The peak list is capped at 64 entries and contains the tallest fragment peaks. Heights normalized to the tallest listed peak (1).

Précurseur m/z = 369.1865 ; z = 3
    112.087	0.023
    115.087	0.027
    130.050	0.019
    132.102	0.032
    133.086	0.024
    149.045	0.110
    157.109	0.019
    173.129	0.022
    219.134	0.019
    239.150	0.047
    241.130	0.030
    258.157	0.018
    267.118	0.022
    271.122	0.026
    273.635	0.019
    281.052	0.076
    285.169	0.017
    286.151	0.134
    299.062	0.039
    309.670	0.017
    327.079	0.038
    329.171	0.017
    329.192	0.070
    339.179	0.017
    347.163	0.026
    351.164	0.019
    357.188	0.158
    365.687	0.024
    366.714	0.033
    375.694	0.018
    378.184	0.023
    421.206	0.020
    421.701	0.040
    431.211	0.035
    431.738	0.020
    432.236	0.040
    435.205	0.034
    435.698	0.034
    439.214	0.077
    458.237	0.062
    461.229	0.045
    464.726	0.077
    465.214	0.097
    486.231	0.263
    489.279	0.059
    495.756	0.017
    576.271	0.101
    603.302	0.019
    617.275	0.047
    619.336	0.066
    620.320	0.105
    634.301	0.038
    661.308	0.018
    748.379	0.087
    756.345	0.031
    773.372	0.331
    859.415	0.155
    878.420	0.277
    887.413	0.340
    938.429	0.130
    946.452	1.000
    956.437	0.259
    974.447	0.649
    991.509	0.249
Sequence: REAEMRNSI
Confidence: 99%
Mods: none; Formula: C43H76N16O16S; Theoretical neutral mass: 1104.5346 Da; Intensity explained: 64%; Cleavages seen: 7 of 8; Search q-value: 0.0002; Protein match: Programmed cell death protein 5 (PDCD5, O14737); Organism: Homo sapiens
Marked peaks: {"imm(R-NH3)": 112.087, "y1": 132.102, "y2": 219.134, "a2": 258.157, "b2": 286.151, "a3": 329.192, "b3-H2O": 339.179, "b3": 357.188, "b6-H2O++": 378.184, "b7-H2O++": 435.205, "b7-NH3++": 435.698, "a4": 458.237, "b4": 486.231, "y4": 489.279, "b5": 617.275, "y5": 620.320, "b6-NH3": 756.345, "b6": 773.372, "a7": 859.415, "b7": 887.413, "a8": 946.452, "b8-H2O": 956.437, "b8": 974.447}

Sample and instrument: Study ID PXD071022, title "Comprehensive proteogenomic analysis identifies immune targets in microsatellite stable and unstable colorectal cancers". The sample was sourced from Homo sapiens. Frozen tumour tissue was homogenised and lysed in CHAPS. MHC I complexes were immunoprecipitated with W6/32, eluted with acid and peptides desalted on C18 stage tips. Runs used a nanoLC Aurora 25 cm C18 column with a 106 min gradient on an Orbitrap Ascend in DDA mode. Experimental condition: material: primary tumor tissue (large intestine); clinical group: mucinous adenocarcinoma; extract: HLA class I peptides (W6/32 immunoprecipitation). The workflow contained no protease digestion step. The measurements were made on Orbitrap Ascend.